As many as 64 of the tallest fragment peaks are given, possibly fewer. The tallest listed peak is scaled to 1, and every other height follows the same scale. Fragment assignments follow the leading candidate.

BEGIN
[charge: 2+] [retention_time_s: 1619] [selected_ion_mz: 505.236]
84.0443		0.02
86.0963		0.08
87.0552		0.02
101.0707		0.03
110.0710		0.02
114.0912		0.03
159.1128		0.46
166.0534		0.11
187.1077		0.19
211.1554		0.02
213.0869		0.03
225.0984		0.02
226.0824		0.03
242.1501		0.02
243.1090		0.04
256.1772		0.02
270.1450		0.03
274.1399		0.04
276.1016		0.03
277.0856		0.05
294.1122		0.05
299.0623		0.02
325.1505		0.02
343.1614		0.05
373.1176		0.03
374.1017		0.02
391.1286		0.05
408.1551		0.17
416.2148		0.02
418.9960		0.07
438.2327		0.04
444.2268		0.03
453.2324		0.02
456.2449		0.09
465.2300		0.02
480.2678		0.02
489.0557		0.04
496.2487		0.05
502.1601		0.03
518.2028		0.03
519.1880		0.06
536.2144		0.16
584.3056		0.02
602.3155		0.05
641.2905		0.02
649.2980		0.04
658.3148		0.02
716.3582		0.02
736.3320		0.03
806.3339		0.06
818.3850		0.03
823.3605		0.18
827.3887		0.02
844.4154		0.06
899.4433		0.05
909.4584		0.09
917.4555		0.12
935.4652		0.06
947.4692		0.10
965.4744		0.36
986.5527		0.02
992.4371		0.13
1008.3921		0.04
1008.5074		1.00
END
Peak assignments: 166.0534: y1+ +M[Oxidation], 294.1122: y2+ +Q, 408.1551: y3+ +N, 536.2144: y4+ +Q, 649.2980: y5+ +I, 736.3320: y6+ +S, 823.3605: y7+ +S, 187.1077: b2+ +SV, 274.1399: b3+ +S, 602.3155: b6+ +SIQ, 716.3582: b7+ +N, 844.4154: b8+ +Q, 276.1016: y2-H2O+, 277.0856: y2-NH3+, 391.1286: y3-NH3+, 518.2028: y4-H2O+, 519.1880: y4-NH3+, 806.3339: y7-NH3+, 343.1614: b4-H2O+, 456.2449: b5-H2O+, 584.3056: b6-H2O+, 827.3887: b8-NH3+, 159.1128: a2+, 242.1501: int IQ, 243.1090: int QN, 416.2148: int SSIQ, 84.0443: imm(Q-NH3), 86.0963: imm(L/I), 87.0552: imm(N), 101.0707: imm(Q)
Assignment: SVSSIQNQM[Oxidation] (almost certain, 99%)
Mods: oxidation on M9
Formula: C39H68N12O17S
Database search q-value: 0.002

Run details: The sample was taken from Homo sapiens. Experimental condition: run type: fraction series; strain: SK-N-MC expressing HLA-A*02:01; material: cells; health: Ewing sarcoma; treatment: untreated; extract: HLA class I peptides (bb7.2 immunoprecipitation); fraction: 2. No protease step here; the peptides were measured undigested. Acquisition was done on Orbitrap Fusion.